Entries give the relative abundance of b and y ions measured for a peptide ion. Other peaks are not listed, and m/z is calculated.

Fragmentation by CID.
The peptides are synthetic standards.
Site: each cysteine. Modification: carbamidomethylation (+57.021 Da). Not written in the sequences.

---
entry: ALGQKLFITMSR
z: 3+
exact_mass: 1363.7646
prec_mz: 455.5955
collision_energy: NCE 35
mz_values: [131.579, 175.119, 185.128, 197.099, 242.150, 247.623, 249.655, 262.151, 304.165, 306.197, 370.208, 377.699, 379.732, 393.191, 434.241, 436.274, 486.797, 494.239, 498.289, 498.303, 552.318, 562.318, 590.829, 595.834, 607.323, 611.388, 647.371, 754.392, 758.456, 867.476, 871.540, 972.588, 995.571, 1180.651]
intensity_values: [1, 1, 7, 1, 1, 5, 1, 4, 4, 1, 2, 2, 5, 8, 1, 12, 3, 21, 2, 2, 1, 1, 100, 1, 6, 2, 2, 1, 7, 1, 3, 1, 1, 1]
assignment: ["y2++", "y1", "b2", "y3++", "b3", "y4++", "b5++", "y2", "y5++", "b6++", "b4", "y6++", "b7++", "y3", "y7++", "b8++", "b9++", "y4", "y8++", "b5", "b10++", "y9++", "y10++", "b11++", "y5", "b6", "y11++", "y6", "b7", "y7", "b8", "b9", "y8", "y10"]

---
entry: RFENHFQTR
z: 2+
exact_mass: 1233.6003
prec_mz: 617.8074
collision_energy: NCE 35
mz_values: [175.119, 274.135, 276.150, 276.167, 304.177, 342.664, 344.680, 404.225, 416.198, 433.219, 466.223, 480.228, 530.752, 547.262, 551.294, 684.321, 688.353, 802.395, 831.390, 931.438, 959.448, 1060.496, 1078.506]
intensity_values: [3, 2, 65, 65, 14, 19, 4, 8, 30, 66, 7, 32, 28, 29, 23, 42, 43, 100, 31, 33, 27, 27, 68]
assignment: ["y1", "b4++", "y4++", "y2", "b2", "b5++", "y5++", "y3", "b6++", "b3", "y7++", "b7++", "b8++", "b4", "y4", "b5", "y5", "y6", "b6", "y7", "b7", "b8", "y8"]

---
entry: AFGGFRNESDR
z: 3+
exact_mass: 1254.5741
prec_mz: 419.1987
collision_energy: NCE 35
mz_values: [175.119, 189.093, 219.113, 276.134, 290.146, 310.635, 318.666, 333.156, 375.688, 377.178, 388.686, 440.209, 462.220, 480.224, 490.731, 506.221, 519.242, 541.239, 592.776, 620.263, 636.325, 750.368, 879.411]
intensity_values: [1, 1, 9, 1, 1, 1, 1, 1, 1, 1, 1, 1, 1, 1, 3, 1, 100, 1, 4, 1, 1, 1, 1]
assignment: ["y1", "y3++", "b2", "b3", "y2", "y5++", "b6++", "b4", "b7++", "y3", "y6++", "b8++", "y7++", "b5", "y8++", "y4", "y9++", "b10++", "y10++", "y5", "b6", "b7", "b8"]

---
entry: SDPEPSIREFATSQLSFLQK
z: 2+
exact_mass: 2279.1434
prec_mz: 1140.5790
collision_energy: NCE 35
mz_values: [388.255, 429.162, 526.214, 535.324, 579.775, 613.246, 615.293, 622.356, 635.346, 665.817, 699.867, 709.333, 726.330, 735.440, 773.363, 834.459, 863.499, 882.432, 926.502, 946.955, 950.531, 991.023, 1003.497, 1011.474, 1039.549, 1051.578, 1067.526, 1122.615, 1158.543, 1229.580, 1269.684, 1330.627, 1398.726, 1417.659, 1545.718, 1554.828, 1658.802, 1667.911, 1745.834, 1754.944, 1851.996, 1892.902, 1981.039]
intensity_values: [1, 1, 1, 1, 1, 1, 1, 1, 1, 1, 1, 1, 1, 1, 1, 1, 1, 1, 15, 1, 1, 1, 1, 1, 100, 1, 1, 8, 1, 1, 1, 1, 1, 1, 1, 1, 1, 1, 1, 1, 1, 1, 1]
assignment: ["y3", "b4", "b5", "y4", "b10++", "b6", "b11++", "y5", "y11++", "b12++", "y12++", "b13++", "b7", "y6", "b14++", "y14++", "y7", "b8", "y16++", "b17++", "y8", "y17++", "b18++", "b9", "y18++", "y9", "b19++", "y10", "b10", "b11", "y11", "b12", "y12", "b13", "b14", "y13", "b15", "y14", "b16", "y15", "y16", "b17", "y17"]

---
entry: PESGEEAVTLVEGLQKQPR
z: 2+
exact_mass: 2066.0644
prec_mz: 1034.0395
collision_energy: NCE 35
mz_values: [314.135, 371.156, 400.230, 500.199, 528.325, 584.346, 629.241, 634.870, 656.384, 684.404, 700.278, 719.922, 769.468, 784.444, 799.347, 826.489, 834.428, 877.476, 898.457, 900.395, 920.992, 946.984, 955.532, 985.513, 1013.479, 1054.600, 1112.547, 1167.684, 1241.590, 1268.732, 1298.611, 1367.801, 1411.695, 1438.838, 1539.754, 1567.880, 1667.849, 1696.923, 1753.944, 1795.907, 1840.976]
intensity_values: [2, 2, 9, 11, 11, 2, 13, 2, 24, 3, 16, 5, 11, 7, 23, 79, 1, 5, 2, 9, 53, 1, 74, 5, 13, 66, 12, 39, 11, 100, 3, 35, 4, 25, 4, 9, 11, 1, 1, 9, 3]
assignment: ["b3", "b4", "y3", "b5", "y4", "y10++", "b6", "y11++", "y5", "y12++", "b7", "y13++", "y6", "y14++", "b8", "y7", "b16++", "y16++", "b17++", "b9", "y17++", "b18++", "y8", "y18++", "b10", "y9", "b11", "y10", "b12", "y11", "b13", "y12", "b14", "y13", "b15", "y14", "b16", "y15", "y16", "b17", "y17"]

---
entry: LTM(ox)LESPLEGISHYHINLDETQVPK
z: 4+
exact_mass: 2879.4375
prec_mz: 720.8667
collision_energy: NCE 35
mz_values: [215.139, 236.150, 244.166, 343.234, 351.195, 362.174, 431.898, 465.251, 471.293, 475.258, 486.253, 522.272, 531.939, 560.950, 572.340, 575.615, 578.814, 598.644, 604.301, 613.310, 647.344, 660.666, 691.333, 698.360, 701.383, 727.361, 728.875, 730.711, 788.386, 797.405, 816.410, 840.431, 840.921, 846.744, 879.767, 889.443, 897.463, 912.118, 923.125, 929.494, 976.483, 1030.513, 1033.025, 1043.537, 1047.037, 1087.534, 1139.079, 1155.060, 1156.621, 1200.618, 1205.583, 1260.142, 1293.680, 1319.147, 1424.709, 1456.743, 1587.772]
intensity_values: [2, 1, 4, 1, 1, 6, 1, 1, 1, 4, 1, 1, 1, 2, 3, 2, 4, 1, 5, 2, 3, 3, 5, 3, 6, 1, 1, 10, 1, 26, 10, 1, 100, 1, 2, 94, 4, 2, 7, 6, 1, 1, 1, 8, 1, 3, 5, 1, 2, 1, 1, 1, 1, 1, 1, 1, 1]
assignment: ["b2", "y4++", "y2", "y3", "y6++", "b3", "y11+++", "y8++", "y4", "b4", "y12+++", "y9++", "y13+++", "y14+++", "y5", "b15+++", "y10++", "y15+++", "b5", "b16+++", "y11++", "y17+++", "b6", "y18+++", "y6", "b19+++", "y12++", "y19+++", "b7", "y13++", "y7", "y22+++", "y14++", "b22+++", "b23+++", "y23+++", "y15++", "b24+++", "y24+++", "y8", "b17++", "b9", "b18++", "y9", "y18++", "b10", "y20++", "b20++", "y10", "b11", "b21++", "y22++", "y11", "b23++", "b13", "y12", "b14"]

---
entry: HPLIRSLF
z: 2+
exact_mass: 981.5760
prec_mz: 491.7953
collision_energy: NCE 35
mz_values: [166.086, 231.147, 235.119, 279.170, 309.198, 318.197, 348.203, 352.714, 366.202, 409.256, 423.266, 461.287, 522.303, 617.388, 635.388, 704.420, 748.472, 817.504, 845.524]
intensity_values: [50, 3, 42, 30, 5, 11, 7, 8, 8, 81, 100, 11, 5, 8, 16, 7, 31, 34, 34]
assignment: ["y1", "b4++", "b2", "y2", "b5++", "y5++", "b3", "b6++", "y3", "b7++", "y7++", "b4", "y4", "b5", "y5", "b6", "y6", "b7", "y7"]

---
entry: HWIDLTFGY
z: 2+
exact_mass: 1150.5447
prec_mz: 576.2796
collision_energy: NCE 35
mz_values: [182.081, 239.103, 324.146, 333.174, 383.698, 386.171, 437.230, 457.232, 485.743, 487.219, 552.257, 600.303, 665.341, 715.330, 766.388, 828.414, 913.457, 970.478]
intensity_values: [30, 49, 3, 1, 2, 58, 12, 5, 100, 38, 19, 6, 39, 5, 59, 1, 91, 73]
assignment: ["y1", "y2", "b2", "b5++", "b6++", "y3", "b3", "b7++", "b8++", "y4", "b4", "y5", "b5", "y6", "b6", "y7", "b7", "b8"]

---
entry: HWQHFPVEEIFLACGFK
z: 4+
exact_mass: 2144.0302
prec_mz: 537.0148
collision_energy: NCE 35
mz_values: [162.576, 176.105, 197.093, 246.115, 256.120, 278.466, 291.639, 294.181, 295.135, 311.489, 324.146, 348.181, 351.203, 354.503, 368.669, 397.517, 417.196, 421.715, 435.212, 452.204, 466.730, 478.257, 484.235, 511.233, 531.251, 545.609, 565.285, 582.270, 589.263, 595.773, 598.952, 607.300, 652.315, 695.354, 705.360, 725.849, 736.331, 778.895, 782.391, 817.909, 833.384, 842.423, 847.424, 897.925, 926.435, 932.453, 955.507, 999.970, 1004.493, 1084.550, 1190.538]
intensity_values: [1, 1, 1, 1, 1, 1, 5, 2, 2, 1, 1, 19, 6, 1, 1, 2, 1, 38, 12, 5, 3, 3, 26, 16, 3, 6, 1, 43, 4, 32, 4, 1, 100, 31, 2, 77, 1, 1, 15, 5, 1, 12, 1, 1, 6, 1, 1, 1, 1, 1, 1]
assignment: ["b2++", "y3++", "b4+++", "b5+++", "y4++", "b6+++", "y5++", "y2", "b4++", "b7+++", "b2", "y6++", "y3", "b8+++", "b5++", "b9+++", "b6++", "y7++", "b10+++", "b3", "b7++", "y8++", "b11+++", "y4", "b8++", "b13+++", "y14+++", "y5", "b4", "b9++", "b14+++", "y10++", "b10++", "y6", "y12++", "b11++", "b5", "y13++", "b12++", "b13++", "b6", "y7", "y14++", "b14++", "b15++", "b7", "y8", "b16++", "y16++", "y9", "b9"]

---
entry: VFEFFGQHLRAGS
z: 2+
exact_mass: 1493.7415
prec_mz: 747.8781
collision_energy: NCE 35
mz_values: [234.108, 247.144, 376.187, 384.709, 390.210, 413.220, 486.754, 503.294, 523.255, 553.277, 560.288, 624.810, 631.327, 640.353, 666.846, 670.324, 695.357, 698.344, 727.345, 768.411, 825.433, 855.404, 972.501, 992.462, 1105.547, 1119.569, 1248.612, 1261.648, 1332.685, 1389.706, 1395.680]
intensity_values: [1, 10, 14, 1, 39, 4, 13, 37, 12, 1, 46, 54, 99, 52, 45, 7, 70, 23, 3, 13, 100, 7, 63, 27, 40, 30, 18, 1, 1, 1, 1]
assignment: ["y3", "b2", "b3", "y7++", "y4", "y8++", "y9++", "y5", "b4", "b9++", "y10++", "y11++", "b10++", "y6", "b11++", "b5", "b12++", "y12++", "b6", "y7", "y8", "b7", "y9", "b8", "b9", "y10", "y11", "b10", "b11", "b12", "y12"]